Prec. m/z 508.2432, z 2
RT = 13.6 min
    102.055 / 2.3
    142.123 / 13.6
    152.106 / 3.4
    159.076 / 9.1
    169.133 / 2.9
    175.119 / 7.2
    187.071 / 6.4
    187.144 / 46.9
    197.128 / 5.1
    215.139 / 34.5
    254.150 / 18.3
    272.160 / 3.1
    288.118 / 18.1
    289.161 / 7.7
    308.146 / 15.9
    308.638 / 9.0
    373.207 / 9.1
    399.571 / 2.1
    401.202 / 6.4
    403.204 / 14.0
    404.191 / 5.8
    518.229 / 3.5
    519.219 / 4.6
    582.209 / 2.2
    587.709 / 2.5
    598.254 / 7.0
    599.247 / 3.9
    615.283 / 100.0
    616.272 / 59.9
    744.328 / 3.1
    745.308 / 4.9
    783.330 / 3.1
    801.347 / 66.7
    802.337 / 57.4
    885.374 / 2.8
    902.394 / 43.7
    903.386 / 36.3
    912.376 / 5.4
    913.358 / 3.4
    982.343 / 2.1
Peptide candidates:
#1 ITGEPDNNR: 99%
Modifications: none
Chemical formula: C40H66N14O17
Calculated monoisotopic mass: 1014.4730 Da
Mass error: -1.2 ppm
Explained intensity: 66%
Measured neutral mass: 1014.472 Da
Peak annotations: [(102.055, "imm E"), (159.076, "TG internal"), (175.119, "y1"), (187.071, "GE internal"), (187.144, "a2"), (197.128, "b2-H2O"), (215.139, "b2"), (254.150, "b3-H2O"), (272.160, "b3"), (288.118, "TGE internal"), (289.161, "y2"), (308.146, "y5++"), (373.207, "a4"), (401.202, "b4"), (403.204, "y3"), (518.229, "y4"), (598.254, "y5-NH3"), (615.283, "y5"), (744.328, "y6"), (783.330, "y7-H2O"), (801.347, "y7"), (885.374, "y8-NH3"), (902.394, "y8")]

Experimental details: Fragmentation | HCD. The sample consists of synthetic peptides.